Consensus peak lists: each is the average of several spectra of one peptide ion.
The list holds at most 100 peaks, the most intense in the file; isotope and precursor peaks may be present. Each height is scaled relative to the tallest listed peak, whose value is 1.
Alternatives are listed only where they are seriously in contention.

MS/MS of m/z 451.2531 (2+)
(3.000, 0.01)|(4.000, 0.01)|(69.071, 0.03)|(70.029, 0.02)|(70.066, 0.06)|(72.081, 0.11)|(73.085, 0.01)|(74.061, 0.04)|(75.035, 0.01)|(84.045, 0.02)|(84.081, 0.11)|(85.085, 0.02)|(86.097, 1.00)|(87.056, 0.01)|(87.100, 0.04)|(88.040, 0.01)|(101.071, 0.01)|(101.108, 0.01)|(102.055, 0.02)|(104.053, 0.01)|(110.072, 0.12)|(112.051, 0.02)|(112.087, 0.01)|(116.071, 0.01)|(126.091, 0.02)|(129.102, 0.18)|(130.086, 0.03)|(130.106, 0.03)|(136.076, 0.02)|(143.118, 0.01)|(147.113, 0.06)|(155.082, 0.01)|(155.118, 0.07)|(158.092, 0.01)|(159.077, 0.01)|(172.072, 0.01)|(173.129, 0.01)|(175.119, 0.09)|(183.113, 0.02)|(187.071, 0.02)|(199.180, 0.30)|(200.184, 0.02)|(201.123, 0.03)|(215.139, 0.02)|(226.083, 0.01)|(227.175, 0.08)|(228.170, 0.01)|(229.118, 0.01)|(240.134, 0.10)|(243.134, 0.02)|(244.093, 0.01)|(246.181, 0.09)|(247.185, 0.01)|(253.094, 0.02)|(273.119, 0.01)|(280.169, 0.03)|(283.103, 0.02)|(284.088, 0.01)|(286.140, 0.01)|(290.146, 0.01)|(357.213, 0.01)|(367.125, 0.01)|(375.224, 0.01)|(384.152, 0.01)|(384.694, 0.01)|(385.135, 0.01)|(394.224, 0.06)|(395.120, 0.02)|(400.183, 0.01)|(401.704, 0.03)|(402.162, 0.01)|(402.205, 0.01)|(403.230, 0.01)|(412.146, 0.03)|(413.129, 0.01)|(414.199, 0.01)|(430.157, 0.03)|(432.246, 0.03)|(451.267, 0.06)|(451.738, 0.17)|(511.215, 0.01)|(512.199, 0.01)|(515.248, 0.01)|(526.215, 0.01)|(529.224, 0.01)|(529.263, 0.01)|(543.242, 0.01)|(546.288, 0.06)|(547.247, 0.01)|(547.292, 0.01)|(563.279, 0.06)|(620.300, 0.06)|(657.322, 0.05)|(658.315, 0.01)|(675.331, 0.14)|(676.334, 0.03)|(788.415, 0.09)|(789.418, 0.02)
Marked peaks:
72.081,V immonium
73.085,V immonium M+1
84.045,E-H2O immonium
84.081,K-NH3 immonium
85.085,K-NH3 immonium M+1
86.097,L/I immonium
87.056,N immonium
87.100,L/I immonium M+1
101.108,K immonium
102.055,E immonium
129.102,y(1)-H2O+
130.086,y(1)-NH3+
130.106,y(1)-H2O+ M+1
147.113,y(1)+
159.077,internal-GE-CO
172.072,internal-NG
187.071,internal-GE
199.180,a(2)+
200.184,a(2)+ M+1
201.123,internal-EV-CO
215.139,internal-LE-CO
226.083,internal-EN-H2O
227.175,b(2)+
228.170,y(2)-H2O+
229.118,internal-EV
243.134,internal-LE
244.093,internal-EN
246.181,y(2)+
247.185,y(2)+ M+1
286.140,internal-GEV
357.213,y(3)-H2O+
375.224,y(3)+
400.183,internal-NGEV
414.199,internal-LENG
430.157,internal-ENGE
432.246,y(4)+
529.263,y(5)-NH3+
546.288,y(5)+
547.292,y(5)+ M+1
657.322,y(6)-H2O+
658.315,y(6)-H2O+ M+1
675.331,y(6)+
676.334,y(6)+ M+1
788.415,y(7)+
789.418,y(7)+ M+1
Leading candidate: ILENGEVK - 99%
Theoretical neutral mass: 900.4916 Da | Protein match: Co-chaperonin GroES (groES, P0A6F9) | Residues whose order the peaks leave open: none

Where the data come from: organism=Escherichia coli. Ion dissociation was performed by HCD.